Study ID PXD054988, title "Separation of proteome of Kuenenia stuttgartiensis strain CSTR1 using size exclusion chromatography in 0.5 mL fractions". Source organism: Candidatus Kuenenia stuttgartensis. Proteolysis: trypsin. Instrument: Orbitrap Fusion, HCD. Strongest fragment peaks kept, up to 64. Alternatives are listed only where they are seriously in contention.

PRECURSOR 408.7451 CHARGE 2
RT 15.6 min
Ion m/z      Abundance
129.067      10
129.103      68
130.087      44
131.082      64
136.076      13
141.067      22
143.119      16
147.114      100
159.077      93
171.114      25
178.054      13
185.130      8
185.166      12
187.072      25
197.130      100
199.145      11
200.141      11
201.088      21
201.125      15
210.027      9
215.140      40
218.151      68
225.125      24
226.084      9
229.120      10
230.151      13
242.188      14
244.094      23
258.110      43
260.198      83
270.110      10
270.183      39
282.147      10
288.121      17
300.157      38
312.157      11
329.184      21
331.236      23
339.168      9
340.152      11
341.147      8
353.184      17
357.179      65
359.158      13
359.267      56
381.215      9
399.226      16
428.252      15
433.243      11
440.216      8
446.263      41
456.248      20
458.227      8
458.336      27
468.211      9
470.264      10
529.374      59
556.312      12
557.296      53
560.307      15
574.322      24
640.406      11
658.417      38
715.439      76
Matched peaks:
147.114: y1
260.198: y2
359.267: y3
458.336: y4
529.374: y5
658.417: y6
715.439: y7
159.077: b2
288.121: b3
359.158: b4
458.227: b5
557.296: b6
129.103: y1-H2O
130.087: y1-NH3
242.188: y2-H2O
640.406: y6-H2O
141.067: b2-H2O
270.110: b3-H2O
341.147: b4-H2O
440.216: b5-H2O
131.082: a2
143.119: internal AV-CO
171.114: internal AV
187.072: internal GE
199.145: internal VV
201.088: internal EA
258.110: internal GEA
270.183: internal AVV
282.147: internal EAV-H2O
300.157: internal EAV
357.179: internal GEAV
399.226: internal EAVV
Putative IDs: {"TGEAVVLK": "almost certain"}
Modifications: none | Calculated mass: 815.4753 Da | Bond coverage: 7 of 7 | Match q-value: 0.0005 | Source protein: Putative tetracenomycin polyketide synthesis 8-O-methyltransferase (tcmO, Q1Q4M5) | Order taken from the database: none